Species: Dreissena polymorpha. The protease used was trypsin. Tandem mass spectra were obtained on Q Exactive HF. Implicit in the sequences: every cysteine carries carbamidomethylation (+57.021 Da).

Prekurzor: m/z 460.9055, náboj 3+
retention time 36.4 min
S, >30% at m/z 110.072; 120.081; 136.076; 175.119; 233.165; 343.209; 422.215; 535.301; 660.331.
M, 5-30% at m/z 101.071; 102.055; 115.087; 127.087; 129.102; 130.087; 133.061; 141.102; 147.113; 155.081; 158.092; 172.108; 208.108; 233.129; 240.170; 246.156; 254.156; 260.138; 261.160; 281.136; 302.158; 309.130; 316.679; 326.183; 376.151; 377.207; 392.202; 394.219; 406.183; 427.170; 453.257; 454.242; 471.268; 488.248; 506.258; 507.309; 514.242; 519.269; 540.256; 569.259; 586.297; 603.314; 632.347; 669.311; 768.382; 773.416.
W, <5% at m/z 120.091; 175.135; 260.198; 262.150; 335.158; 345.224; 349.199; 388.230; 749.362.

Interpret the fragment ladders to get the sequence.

Since the precursor at m/z 460.9055 has charge 3+, its neutral mass is 1379.695 Da.

The y series goes from the C-terminus, and its starting value is water plus a proton (19.018):
y1 175.119: +156.101 = R
y2 246.156: +71.037 = A
y3 343.209: +97.053 = P
y4 471.268: +128.059 = Q
y5 586.297: +115.029 = D
y6 749.362: +163.065 = Y
Whole peptide (MH+) minus the last y ion: 631.34 = residues left unassigned

The b series is read from the N-terminus and starts from a proton (1.007):
b(n) 309.130: +308.123 = residues left unassigned
b(n) 422.215: +113.085 = L/I
b(n) 535.301: +113.086 = L/I
b(n) 632.347: +97.046 = P

Partial sequence: [gap 308.123]LLPYDQPAR. I and L are not distinguished.

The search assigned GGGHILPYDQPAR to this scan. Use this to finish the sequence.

308.123: GGGH, 308.123 by calculation
Total: 1379.695 Da calculated, 1379.695 Da from the precursor.

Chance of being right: 99%
Fragment matches:
343.21 → y3
175.12 → y1
110.07 → imm H
535.30 → b6
422.22 → b5
136.08 → imm Y
471.27 → y4
454.24 → y4-NH3
586.30 → y5
309.13 → b4
394.22 → a5
376.15 → int. PYD
326.18 → y3-NH3
158.09 → y1-NH3
101.07 → imm Q
281.14 → a4
246.16 → y2
453.26 → y4-H2O
172.11 → y3++
316.68 → b7++
632.35 → b7
749.36 → y6